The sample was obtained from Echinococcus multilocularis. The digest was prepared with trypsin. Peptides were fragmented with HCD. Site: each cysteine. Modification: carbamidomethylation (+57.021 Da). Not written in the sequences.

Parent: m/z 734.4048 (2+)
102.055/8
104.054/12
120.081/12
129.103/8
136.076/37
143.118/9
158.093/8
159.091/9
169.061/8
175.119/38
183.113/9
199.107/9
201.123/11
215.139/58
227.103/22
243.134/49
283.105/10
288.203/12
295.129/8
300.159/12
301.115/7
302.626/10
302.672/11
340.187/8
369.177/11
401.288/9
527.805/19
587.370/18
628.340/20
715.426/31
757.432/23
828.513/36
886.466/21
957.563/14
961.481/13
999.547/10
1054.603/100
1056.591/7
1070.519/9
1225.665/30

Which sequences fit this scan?
LEGNPEIQWLLR (very high)

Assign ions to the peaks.
102.06 = Imm-E, 158.09 = y1-NH3, 159.09 = Imm-W, 175.12 = y1, 199.11 = internal PE-CO, 215.14 = a2, 227.10 = internal PE, 243.13 = b2, 283.11 = internal EGN-H2O, 288.20 = y2, 300.16 = b3, 301.12 = internal EGN, 340.19 = internal PEI, 401.29 = y3, 527.81 = y8 2+, 587.37 = y4, 715.43 = y5, 828.51 = y6, 957.56 = y7, 1054.60 = y8, 1225.67 = y10

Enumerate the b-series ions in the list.
b2 and b3.

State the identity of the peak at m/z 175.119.
The peak at m/z 175.119 is the ion y1, which here means the last residue (R), charge 1+.